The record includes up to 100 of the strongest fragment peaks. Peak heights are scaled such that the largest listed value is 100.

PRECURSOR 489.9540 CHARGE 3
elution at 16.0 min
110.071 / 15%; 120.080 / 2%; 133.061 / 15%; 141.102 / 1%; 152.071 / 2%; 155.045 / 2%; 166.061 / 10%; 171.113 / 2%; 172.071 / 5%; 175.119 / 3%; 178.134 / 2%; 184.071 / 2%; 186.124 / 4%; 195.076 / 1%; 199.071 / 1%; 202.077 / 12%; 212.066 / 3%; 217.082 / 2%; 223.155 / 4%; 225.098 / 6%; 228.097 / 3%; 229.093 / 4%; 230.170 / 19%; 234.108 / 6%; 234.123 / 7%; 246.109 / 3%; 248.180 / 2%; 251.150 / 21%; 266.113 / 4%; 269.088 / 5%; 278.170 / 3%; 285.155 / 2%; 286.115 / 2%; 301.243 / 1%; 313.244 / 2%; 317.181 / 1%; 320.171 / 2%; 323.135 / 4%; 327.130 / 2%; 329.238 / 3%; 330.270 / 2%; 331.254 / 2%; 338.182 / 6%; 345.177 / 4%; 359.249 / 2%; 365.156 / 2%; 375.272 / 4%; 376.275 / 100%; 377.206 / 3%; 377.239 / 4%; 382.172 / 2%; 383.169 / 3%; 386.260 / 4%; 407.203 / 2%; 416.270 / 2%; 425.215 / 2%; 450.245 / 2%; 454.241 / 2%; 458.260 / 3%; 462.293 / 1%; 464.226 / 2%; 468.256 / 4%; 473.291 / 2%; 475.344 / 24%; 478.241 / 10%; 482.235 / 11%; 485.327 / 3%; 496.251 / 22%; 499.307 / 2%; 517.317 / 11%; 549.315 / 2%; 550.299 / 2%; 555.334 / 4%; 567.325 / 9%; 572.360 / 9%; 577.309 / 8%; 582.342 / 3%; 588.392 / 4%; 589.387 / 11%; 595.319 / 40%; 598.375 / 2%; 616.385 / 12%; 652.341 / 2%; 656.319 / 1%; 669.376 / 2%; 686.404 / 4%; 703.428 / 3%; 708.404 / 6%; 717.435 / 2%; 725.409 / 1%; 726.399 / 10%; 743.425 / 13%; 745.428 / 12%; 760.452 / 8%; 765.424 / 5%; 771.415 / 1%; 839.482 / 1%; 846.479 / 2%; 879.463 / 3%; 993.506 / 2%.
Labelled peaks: {"110.071": "immonium H", "171.113": "internal AV", "172.071": "internal GN", "223.155": "a(2)", "225.098": "internal HS", "228.097": "internal SSA-18", "229.093": "internal NN", "230.170": "intact tag", "246.109": "internal SSA", "251.150": "b(2)", "285.155": "internal IGN", "286.115": "internal GNN", "320.171": "b(3)-18", "338.182": "b(3)", "345.177": "internal SSAV", "359.249": "y(1)-17", "376.275": "y(1)", "383.169": "internal HSSA", "407.203": "b(4)-18", "425.215": "b(4)", "468.256": "a(5)", "475.344": "y(2)", "478.241": "b(5)-18", "496.251": "b(5)", "567.325": "a(6)", "572.360": "y(3)-17", "577.309": "b(6)-18", "589.387": "y(3)", "595.319": "b(6)", "669.376": "y(11)-17(2+)", "686.404": "y(4)-17", "703.428": "y(4)", "708.404": "b(7)", "743.425": "y(5)-17", "760.452": "y(5)", "765.424": "b(8)", "879.463": "b(9)", "993.506": "b(10)"}
Call: IHSSAVIGNNVK[TMT6plex]
Conf.: near certain
Mods: a TMT 6/10/11-plex tag on K12 | Formula: C61[13C]4H111N18[15N]O19 | Calculated monoisotopic mass: 1466.8408 Da | Precursor error: -0.4 ppm | Matched intensity: 63% | Bonds covered: 10 of 11 | Source protein: UDP-3-O-(3-hydroxymyristoyl)glucosamine N-acyltransferase (EU348_04935, A0A411DJK5) | Position in protein: 114-125 | Precursor neutral mass: 1466.840 Da

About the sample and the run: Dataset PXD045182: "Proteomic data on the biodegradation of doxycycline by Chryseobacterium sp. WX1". The sample was sourced from Chryseobacterium sp. P567. Experimental condition: strain: WX1; material: cells; time: 24 h; medium: doxycycline degradation medium. The proteins were cleaved with trypsin. Setup: Orbitrap Exploris 480, HCD.